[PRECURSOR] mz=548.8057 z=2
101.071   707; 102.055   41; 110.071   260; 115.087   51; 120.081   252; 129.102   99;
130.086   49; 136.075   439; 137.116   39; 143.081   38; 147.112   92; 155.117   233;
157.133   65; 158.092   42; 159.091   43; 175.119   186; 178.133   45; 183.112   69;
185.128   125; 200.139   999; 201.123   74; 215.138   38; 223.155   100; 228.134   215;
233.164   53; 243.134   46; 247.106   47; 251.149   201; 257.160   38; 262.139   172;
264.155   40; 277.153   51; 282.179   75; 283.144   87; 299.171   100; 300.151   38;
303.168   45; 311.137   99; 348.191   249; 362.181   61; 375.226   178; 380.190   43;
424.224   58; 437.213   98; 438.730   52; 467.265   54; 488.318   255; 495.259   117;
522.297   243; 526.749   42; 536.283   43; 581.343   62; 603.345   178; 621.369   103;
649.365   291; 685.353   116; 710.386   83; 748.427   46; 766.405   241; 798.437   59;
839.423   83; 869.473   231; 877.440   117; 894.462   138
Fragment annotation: a2 (200.14), a1 (101.07), Imm-Y (136.08), Imm-F (120.08), ALY internal (348.19), y7 (869.47), b2 (228.13), y3 (375.23), y2 (262.14), AL internal (185.13), ALYF internal (495.26), y5 (685.35), b3 (299.17), YF internal (311.14), y1-H2O (129.10), y1 (147.11), YF-CO internal (283.14), AL-CO internal (157.13), y6 (798.44), LYF internal (424.22), LY internal (277.15), y1-NH3 (130.09)
Match: [+57.0215]-AVALYFIDK (70%)
Observed mass: 1095.597 Da

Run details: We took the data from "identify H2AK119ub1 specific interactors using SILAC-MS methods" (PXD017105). Sampled organism(s): Homo sapiens. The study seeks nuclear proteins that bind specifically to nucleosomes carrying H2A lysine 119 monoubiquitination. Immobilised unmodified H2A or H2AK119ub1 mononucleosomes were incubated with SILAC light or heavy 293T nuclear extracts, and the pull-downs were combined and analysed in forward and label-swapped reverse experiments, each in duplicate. Conditions of this sample: strain: HEK293T; material: nuclear extract pull-down; extract: mononucleosome pull-down, in-gel digest; bait: H2AK119ub1 mononucleosome and unmodified H2A mononucleosome mixed. Proteolysis was carried out with trypsin. Acquired on Q Exactive with HCD.